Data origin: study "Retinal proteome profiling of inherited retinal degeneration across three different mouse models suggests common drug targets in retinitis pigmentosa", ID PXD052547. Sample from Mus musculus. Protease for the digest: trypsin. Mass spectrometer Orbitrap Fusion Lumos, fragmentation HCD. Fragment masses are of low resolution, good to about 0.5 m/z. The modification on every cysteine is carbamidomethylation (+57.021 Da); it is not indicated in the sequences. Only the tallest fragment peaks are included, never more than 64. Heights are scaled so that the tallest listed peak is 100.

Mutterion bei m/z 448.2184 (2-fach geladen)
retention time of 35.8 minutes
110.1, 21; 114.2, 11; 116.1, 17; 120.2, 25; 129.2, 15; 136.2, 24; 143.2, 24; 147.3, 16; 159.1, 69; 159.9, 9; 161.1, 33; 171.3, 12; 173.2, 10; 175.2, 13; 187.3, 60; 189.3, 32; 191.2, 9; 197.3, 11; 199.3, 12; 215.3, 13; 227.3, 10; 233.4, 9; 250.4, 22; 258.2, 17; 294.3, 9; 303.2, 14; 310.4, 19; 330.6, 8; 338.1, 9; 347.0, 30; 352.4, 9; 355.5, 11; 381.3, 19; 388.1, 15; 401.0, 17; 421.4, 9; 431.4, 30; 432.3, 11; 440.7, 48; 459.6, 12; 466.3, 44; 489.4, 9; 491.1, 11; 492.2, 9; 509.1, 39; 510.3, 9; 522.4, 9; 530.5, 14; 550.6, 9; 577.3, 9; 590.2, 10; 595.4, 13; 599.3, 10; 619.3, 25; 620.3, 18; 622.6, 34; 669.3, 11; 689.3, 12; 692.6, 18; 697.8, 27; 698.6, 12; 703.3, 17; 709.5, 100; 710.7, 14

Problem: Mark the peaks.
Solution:
mz,ion
147.3,y1+ +K
310.4,y2+ +Y
381.3,y3+ +A
709.5,y6+ +AQE
355.5,y6++
258.2,b2+ +WA
129.2,y1-H2O+
136.2,imm. Y
710.7,y6+ isotope

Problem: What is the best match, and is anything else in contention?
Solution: WAQEAYK (prob. 0.98)